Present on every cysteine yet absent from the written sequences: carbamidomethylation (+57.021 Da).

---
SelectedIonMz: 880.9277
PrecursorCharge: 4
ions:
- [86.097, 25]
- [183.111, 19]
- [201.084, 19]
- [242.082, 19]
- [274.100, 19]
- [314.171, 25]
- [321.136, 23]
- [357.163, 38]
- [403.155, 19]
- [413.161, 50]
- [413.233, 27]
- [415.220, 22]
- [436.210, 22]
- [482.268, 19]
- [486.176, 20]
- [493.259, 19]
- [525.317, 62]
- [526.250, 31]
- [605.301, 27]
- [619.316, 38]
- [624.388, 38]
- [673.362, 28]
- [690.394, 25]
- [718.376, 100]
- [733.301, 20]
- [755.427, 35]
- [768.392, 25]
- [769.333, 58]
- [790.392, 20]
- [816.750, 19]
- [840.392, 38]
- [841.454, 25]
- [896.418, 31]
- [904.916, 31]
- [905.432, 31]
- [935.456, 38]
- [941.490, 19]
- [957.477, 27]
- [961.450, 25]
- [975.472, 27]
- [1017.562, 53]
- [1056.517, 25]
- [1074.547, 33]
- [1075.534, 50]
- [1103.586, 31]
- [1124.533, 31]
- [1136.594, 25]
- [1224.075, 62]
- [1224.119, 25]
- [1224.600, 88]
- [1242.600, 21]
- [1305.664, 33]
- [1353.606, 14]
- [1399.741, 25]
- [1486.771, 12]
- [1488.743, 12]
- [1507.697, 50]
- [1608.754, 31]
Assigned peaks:
525.317,y5
624.388,y6
755.427,y7
1017.562,y9
1305.664,y12
1507.697,y14
1608.754,y15
840.392,y16^2
904.916,y17^2
961.450,y18^2
1075.534,y20^2
1224.075,y23^2
1353.606,y25^2
314.171,b3
413.233,b4
718.376,b7
975.472,b9
1074.547,b10
1242.600,b12
896.418,y17-17^2
1056.517,b10-18
1224.600,b12-18
415.220,internal-IEAT
526.250,internal-PAEDL
86.097,imm. L/I
Candidate: LAEVTGFPCVPAEDLIEATSDCGAYVMVHGALK
Chance of being right: 99%
Alternatives: none close
PTMs: only the fixed ones | Elemental formula: C154H242N38O50S3 | Theoretical neutral mass: 3519.6724 Da | Mass error: +2.6 ppm | Bond coverage: 18 of 32 | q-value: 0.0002 | Protein match: Aspartate ammonia-lyase (aspA, Q8XDS0) | Protein's organism: Escherichia coli | Stretches of unproven order: L1-E3, T5-F7, P11-A12, D14-L15, S20-D21, C22-A24, Y25-V26, H29-K33

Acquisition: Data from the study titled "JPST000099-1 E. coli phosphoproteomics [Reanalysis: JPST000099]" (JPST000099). Species sampled: Escherichia coli. Sample details: extract: phosphopeptide enrichment. For digestion, trypsin was used. MS used: TripleTOF 5600.